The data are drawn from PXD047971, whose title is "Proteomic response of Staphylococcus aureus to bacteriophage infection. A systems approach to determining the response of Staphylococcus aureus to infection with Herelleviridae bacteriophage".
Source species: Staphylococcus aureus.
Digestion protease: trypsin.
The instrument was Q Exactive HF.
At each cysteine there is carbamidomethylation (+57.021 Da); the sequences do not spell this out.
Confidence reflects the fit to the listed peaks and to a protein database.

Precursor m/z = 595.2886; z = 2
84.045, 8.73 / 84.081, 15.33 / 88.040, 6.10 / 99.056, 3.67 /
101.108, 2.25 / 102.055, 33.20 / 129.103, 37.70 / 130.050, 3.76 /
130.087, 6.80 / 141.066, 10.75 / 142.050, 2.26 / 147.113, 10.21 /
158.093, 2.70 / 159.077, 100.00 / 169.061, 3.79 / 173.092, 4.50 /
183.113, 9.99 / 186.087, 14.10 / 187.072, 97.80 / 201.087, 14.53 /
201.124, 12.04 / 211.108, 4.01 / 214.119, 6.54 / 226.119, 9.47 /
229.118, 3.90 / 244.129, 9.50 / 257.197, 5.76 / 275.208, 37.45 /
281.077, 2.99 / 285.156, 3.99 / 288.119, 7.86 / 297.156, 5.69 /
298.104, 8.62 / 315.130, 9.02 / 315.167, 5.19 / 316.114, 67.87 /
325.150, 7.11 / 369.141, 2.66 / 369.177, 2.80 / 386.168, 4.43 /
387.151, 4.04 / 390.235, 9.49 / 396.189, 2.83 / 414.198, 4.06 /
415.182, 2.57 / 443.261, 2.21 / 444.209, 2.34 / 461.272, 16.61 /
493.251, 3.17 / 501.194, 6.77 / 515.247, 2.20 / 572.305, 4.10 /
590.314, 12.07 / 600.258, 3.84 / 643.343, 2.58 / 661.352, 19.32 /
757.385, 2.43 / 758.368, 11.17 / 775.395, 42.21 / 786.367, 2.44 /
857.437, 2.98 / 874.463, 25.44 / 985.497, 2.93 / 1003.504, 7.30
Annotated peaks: 147.113 is y1 +K; 275.208 is y2 +K; 390.235 is y3 +D; 461.272 is y4 +A; 590.314 is y5 +E; 661.352 is y6 +A; 775.395 is y7 +N; 874.463 is y8 +V; 1003.504 is y9 +E; 187.072 is b2 +DA; 316.114 is b3 +E; 415.182 is b4 +V; 600.258 is b6 +NA; 129.103 is y1-H2O; 130.087 is y1-NH3; 257.197 is y2-H2O; 443.261 is y4-H2O; 572.305 is y5-H2O; 643.343 is y6-H2O; 757.385 is y7-H2O; 758.368 is y7-NH3; 857.437 is y8-NH3; 985.497 is y9-H2O; 493.251 is y9-H2O++; 169.061 is b2-H2O; 298.104 is b3-H2O; 88.040 is a1; 159.077 is a2; 288.119 is a3; 158.093 is internal NA-CO; 173.092 is internal AE-CO; 186.087 is internal NA; 201.087 is internal AE; 201.124 is internal EV-CO; 211.108 is internal EV-H2O; 214.119 is internal VN; 229.118 is internal EV; 244.129 is internal DK; 285.156 is internal VNA; 315.130 is internal NAE; 315.167 is internal ADK; 386.168 is internal NAEA; 387.151 is internal AEAD; 414.198 is internal AEVN; 444.209 is internal EADK; 84.045 is imm(E-H2O); 84.081 is imm(K-NH3); 101.108 is imm(K); 102.055 is imm(E)
Likeliest peptide: DAEVNAEADKK (99%)
Modifications: none
Cleavages seen: 9 of 10
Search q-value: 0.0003
Stretches of unproven order: D1-A2